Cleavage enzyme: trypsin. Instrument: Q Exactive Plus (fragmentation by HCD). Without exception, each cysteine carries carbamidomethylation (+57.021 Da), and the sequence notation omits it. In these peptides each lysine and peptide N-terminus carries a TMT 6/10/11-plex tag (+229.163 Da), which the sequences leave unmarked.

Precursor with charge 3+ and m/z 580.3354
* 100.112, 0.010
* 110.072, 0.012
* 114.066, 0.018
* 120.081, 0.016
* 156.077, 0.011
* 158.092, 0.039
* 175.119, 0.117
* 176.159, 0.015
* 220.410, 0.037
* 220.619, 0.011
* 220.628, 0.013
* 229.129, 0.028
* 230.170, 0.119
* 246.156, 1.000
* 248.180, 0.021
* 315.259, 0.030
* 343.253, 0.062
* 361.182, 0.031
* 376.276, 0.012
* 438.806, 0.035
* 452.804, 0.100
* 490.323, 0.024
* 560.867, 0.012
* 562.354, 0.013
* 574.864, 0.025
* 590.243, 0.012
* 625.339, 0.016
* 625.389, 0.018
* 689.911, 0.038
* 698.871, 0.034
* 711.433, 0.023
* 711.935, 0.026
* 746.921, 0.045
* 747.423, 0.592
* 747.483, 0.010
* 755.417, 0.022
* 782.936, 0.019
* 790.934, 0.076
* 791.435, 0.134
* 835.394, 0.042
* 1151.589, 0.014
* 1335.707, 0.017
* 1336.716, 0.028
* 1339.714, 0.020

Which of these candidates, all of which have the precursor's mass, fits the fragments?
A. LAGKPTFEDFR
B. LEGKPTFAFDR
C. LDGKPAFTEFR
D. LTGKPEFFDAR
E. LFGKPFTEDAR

E (LFGKPFTEDAR). Series b and y, matched ions: 4 for A, 4 for B, 4 for C, 8 for D and 14 for E.

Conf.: confident, 99%
Peaks accounted for: 120.08 [imm F], 158.09 [y1-NH3], 175.12 [y1], 229.13 [y2-NH3], 230.17 [cleaved tag], 246.16 [y2], 315.26 [a1], 343.25 [b1], 361.18 [y3], 452.80 [b4++], 490.32 [b2], 562.35 [FGK internal], 574.86 [b6++], 590.24 [PFTED internal], 625.34 [y9++], 625.39 [b7++], 689.91 [b8++], 698.87 [y10++], 747.42 [b9++], 782.94 [b10++], 835.39 [y7]